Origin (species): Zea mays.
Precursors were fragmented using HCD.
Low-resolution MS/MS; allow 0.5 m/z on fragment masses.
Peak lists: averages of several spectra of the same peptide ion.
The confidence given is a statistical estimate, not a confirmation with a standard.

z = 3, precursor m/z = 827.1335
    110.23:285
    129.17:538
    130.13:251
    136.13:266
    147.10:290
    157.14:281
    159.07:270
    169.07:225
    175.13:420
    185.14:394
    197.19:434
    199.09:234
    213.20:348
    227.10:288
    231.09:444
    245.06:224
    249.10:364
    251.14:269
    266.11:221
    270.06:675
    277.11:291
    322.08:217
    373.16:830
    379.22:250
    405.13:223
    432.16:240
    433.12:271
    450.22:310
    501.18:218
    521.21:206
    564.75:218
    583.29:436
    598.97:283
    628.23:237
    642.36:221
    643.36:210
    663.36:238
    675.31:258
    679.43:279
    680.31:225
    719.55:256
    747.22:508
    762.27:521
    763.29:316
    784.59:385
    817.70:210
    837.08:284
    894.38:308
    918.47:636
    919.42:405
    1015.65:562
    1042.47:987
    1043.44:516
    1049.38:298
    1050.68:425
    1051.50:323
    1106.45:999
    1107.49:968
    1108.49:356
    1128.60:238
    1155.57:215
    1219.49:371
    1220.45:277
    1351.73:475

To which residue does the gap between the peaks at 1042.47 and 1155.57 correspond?
The gap is 113.10, which matches leucine or isoleucine (L/I), residue mass 113.08.

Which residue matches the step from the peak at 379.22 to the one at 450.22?
The match is alanine (A): gap 71.00, residue mass 71.04.

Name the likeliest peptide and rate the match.
KHLAPFLPSHPVIPTGGFPLPEK [99%]

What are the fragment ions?
- 147.10: y1 +K
- 373.16: y3 +PE
- 583.29: y5 +PL
- 1042.47: y10
- 1155.57: y11 +I
- 628.23: y12^2 +V
- 1351.73: y13 +P
- 837.08: y16^2 +PSH
- 1015.65: y19^2 +PFL
- 784.59: y22^3 +HLA
- 266.11: b2 +KH
- 379.22: b3 +L
- 450.22: b4 +A
- 1128.60: b10
- 564.75: b10^2
- 663.36: b12^2 +PV
- 719.55: b13^2 +I
- 129.17: y1-H2O
- 249.10: b2-NH3
- 432.16: b4-H2O
- 433.12: b4-NH3
- 110.23: immonium H
- 1043.44: y10 13C